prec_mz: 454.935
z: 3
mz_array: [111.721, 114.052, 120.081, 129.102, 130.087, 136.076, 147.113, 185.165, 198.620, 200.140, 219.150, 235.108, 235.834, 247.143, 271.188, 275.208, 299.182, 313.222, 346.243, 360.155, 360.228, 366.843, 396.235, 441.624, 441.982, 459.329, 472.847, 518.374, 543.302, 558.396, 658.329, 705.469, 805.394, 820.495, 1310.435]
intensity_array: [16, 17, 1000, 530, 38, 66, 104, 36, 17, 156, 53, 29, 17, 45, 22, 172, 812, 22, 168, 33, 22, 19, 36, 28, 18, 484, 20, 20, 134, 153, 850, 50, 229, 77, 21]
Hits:
1. RAAPFDFVLAKK (0.99)
Share of listed intensity explained: 94%
Bonds covered: 9 of 11
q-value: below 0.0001
Organism: Nitrososphaera viennensis
Order not fixed by the main ion series: R1-A3
Fragment assignments:
120.08: imm. F
129.10: y1-H2O
130.09: y1-NH3
147.11: y1
198.62: b4++
200.14: int(AK)
219.15: int(FV-CO)
247.14: int(FV)
271.19: a3
275.21: y2
299.18: b3
313.22: int(LAK)
346.24: y3
360.16: int(PFD)
360.23: int(FVL)
396.24: b4
459.33: y4
543.30: b5
558.40: y5
658.33: b6
705.47: y6
805.39: b7
820.50: y7

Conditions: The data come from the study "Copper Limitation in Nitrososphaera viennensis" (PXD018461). Species of origin: Nitrososphaera viennensis EN76. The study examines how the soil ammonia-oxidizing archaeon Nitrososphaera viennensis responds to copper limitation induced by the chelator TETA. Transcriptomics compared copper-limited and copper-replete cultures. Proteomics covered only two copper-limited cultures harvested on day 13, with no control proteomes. Conditions of this sample: strain: EN76; material: cells; treatment: copper limitation (TETA chelator); time: 13 days; extract: TRIzol protein extract. enzyme=trypsin. The instrument was Q Exactive Plus. Multiply charged fragments may be listed at their singly charged m/z, since the data were charge-deconvoluted.